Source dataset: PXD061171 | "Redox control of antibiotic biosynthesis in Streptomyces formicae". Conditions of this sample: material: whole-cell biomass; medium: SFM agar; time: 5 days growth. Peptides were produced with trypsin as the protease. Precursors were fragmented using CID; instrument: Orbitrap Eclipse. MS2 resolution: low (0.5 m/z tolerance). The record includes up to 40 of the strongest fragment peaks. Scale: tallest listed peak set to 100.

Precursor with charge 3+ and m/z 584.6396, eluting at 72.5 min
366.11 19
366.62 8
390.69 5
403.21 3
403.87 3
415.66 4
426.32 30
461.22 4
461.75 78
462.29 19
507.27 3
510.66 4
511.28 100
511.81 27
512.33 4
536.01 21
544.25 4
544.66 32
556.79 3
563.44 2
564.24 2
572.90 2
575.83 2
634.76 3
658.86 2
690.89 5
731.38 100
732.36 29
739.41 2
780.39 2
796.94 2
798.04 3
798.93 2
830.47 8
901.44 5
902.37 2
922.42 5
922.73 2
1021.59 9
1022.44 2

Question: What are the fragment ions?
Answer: 731.38 is y6; 366.11 is y6++; 830.47 is y7 +V; 415.66 is y7++; 901.44 is y8 +A; 426.32 is b5++; 922.42 is b6 +A; 461.75 is b6++; 1021.59 is b7 +V; 511.28 is b7++; 732.36 is y6 M+1; 902.37 is y8 M+1; 1022.44 is b7 M+1

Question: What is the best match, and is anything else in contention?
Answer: [+304.2071]-FEAQAAVPADWSR (almost certain, 99%)

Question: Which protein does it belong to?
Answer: Maleylpyruvate isomerase, mycothiol-dependent (KY5_1889, A0A291Q5Z9), residues 130 to 142.

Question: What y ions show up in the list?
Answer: y6, y7 and y8.